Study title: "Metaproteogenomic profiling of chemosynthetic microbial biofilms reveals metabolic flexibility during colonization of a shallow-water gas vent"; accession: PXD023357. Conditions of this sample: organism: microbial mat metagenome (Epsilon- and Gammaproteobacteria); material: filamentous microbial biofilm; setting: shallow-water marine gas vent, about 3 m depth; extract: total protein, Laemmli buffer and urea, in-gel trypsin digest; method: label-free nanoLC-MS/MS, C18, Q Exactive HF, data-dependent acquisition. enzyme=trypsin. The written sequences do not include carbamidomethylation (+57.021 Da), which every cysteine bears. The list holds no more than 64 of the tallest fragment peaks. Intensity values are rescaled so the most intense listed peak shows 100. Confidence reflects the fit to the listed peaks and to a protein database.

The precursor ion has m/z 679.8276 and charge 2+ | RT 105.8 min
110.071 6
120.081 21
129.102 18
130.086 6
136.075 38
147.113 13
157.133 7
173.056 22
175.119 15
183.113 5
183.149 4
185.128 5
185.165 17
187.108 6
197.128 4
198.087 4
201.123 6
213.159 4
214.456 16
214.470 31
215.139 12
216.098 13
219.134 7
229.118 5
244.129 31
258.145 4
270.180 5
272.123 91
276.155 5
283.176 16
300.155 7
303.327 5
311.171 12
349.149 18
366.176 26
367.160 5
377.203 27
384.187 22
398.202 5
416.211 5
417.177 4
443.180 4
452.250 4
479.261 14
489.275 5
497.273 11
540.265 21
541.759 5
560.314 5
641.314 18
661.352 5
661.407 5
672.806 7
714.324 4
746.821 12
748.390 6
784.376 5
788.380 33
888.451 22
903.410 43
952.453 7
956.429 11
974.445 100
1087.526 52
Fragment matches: 147.11 y1 | 276.16 y2 | 377.20 y3 | 540.27 y4 | 641.31 y5 | 788.38 y6 | 903.41 y7 | 974.45 y8 | 1087.53 y9 | 173.06 b2 | 272.12 b3 | 129.10 y1-H2O | 130.09 y1-NH3 | 258.15 y2-H2O | 956.43 y8-H2O | 244.13 a3 | 157.13 IA-CO internal | 185.13 IA internal | 185.17 VI-CO internal | 213.16 VI internal | 270.18 GVI internal | 300.16 IAD internal | 120.08 Imm-F | 136.08 Imm-Y
Candidate peptides: {"DGVIADFTYTEK": "99%"}
Elemental formula: C61H91N13O22
Backbone bonds with an ion: 10 of 11
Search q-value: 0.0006
Measured neutral mass: 1357.641 Da
Stretches of unproven order: D1-G2